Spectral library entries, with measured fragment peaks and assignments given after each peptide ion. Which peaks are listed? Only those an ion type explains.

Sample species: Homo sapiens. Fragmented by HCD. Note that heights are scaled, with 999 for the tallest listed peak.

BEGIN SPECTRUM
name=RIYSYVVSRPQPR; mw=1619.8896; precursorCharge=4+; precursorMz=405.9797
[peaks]
112.087 31 = immonium R-NH3
136.076 529 = immonium Y
157.108 31 = y1-H2O
171.149 65 = int. VV-CO
175.119 42 = y1
199.144 23 = int. VV
226.118 17 = int. PQ
242.197 32 = a2
244.140 13 = int. SR
249.145 12 = y4²⁺
253.165 14 = b2-NH3
255.145 56 = y2-NH3
270.192 67 = b2
272.171 32 = y2
327.196 13 = y5²⁺
343.210 29 = int. VSR
370.712 280 = y6²⁺
411.240 49 = y7-H2O²⁺
420.246 999 = y7²⁺
433.256 87 = b3
442.277 14 = int. VVSR
461.271 13 = y8-NH3²⁺
469.253 14 = int. SRPQ
469.780 598 = y8²⁺
492.293 101 = a4
497.283 181 = y4
502.277 155 = b4-H2O
520.288 357 = b4
551.312 98 = y9²⁺
594.828 25 = y10²⁺
595.330 29 = y10²⁺+i
636.356 26 = y5-NH3
655.356 237 = a5
665.344 36 = b5-H2O
683.352 311 = b5
723.390 145 = y6-NH3
754.424 31 = a6
782.424 40 = b6
822.457 30 = y7-NH3
END SPECTRUM
Posterior probability: 0.99

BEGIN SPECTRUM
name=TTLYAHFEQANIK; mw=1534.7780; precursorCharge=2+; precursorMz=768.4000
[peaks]
110.072 231 = immonium H
129.103 484 = y1-H2O
130.087 175 = y1-NH3
136.077 139 = immonium Y
147.114 511 = y1
175.109 108 = a2
185.093 228 = b2-H2O
203.106 155 = b2
215.140 94 = int. TL
260.198 242 = y2
298.179 871 = b3-H2O
316.190 128 = b3
493.759 661 = y8²⁺
529.277 244 = y9²⁺
573.333 164 = y5
610.813 223 = y10²⁺
667.349 503 = y11²⁺
687.344 222 = b6
702.378 192 = y6
849.453 664 = y7
986.512 999 = y8
1057.546 791 = y9
1091.523 154 = b9
1220.622 259 = y10
1276.600 696 = b11
END SPECTRUM
Posterior probability: 0.99

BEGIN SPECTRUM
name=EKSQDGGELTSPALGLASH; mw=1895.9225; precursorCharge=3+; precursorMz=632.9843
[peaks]
110.072 227 = immonium H
156.077 429 = y1
240.135 219 = b2-H2O
243.110 271 = y2
256.129 86 = int. SPA
314.146 262 = y3
383.218 839 = y8²⁺
427.234 88 = y4
484.254 811 = y5
597.338 487 = y6
668.378 331 = y7
765.430 999 = y8
813.346 167 = b8-H2O
831.352 266 = b8
852.458 347 = y9
944.429 79 = b9
953.499 145 = y10
1114.505 142 = b11-H2O
END SPECTRUM
Posterior probability: 0.99